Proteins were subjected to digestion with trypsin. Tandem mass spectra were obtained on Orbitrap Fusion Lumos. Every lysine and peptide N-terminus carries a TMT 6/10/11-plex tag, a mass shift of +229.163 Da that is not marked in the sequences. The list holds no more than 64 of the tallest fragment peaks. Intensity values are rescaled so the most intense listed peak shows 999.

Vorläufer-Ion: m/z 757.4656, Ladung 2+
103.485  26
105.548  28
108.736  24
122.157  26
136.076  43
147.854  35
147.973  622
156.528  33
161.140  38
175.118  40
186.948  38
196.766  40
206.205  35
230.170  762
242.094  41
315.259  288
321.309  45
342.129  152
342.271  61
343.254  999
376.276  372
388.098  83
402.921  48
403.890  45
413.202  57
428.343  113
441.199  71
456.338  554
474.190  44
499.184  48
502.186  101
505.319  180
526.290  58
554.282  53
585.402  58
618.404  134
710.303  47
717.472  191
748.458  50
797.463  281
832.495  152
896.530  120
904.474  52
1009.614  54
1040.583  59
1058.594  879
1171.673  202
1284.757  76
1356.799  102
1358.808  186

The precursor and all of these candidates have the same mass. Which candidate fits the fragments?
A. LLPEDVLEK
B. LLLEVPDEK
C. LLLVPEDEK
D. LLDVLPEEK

Candidate A, LLPEDVLEK.

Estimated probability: 0.99
Explained peaks:
y1+: 376.276
y2+: 505.319
y3+: 618.404
y4+: 717.472
y5+: 832.495
y7+: 1058.594
y8+: 1171.673
b1+: 343.254
b2+: 456.338
b5+: 797.463
b6+: 896.530
b7+: 1009.614
y7-H2O+: 1040.583
a1+: 315.259
a2+: 428.343
precursor-H2O++: 748.458
int PED: 342.129
int PEDV: 441.199
int PEDVL: 554.282
whole tag: 230.170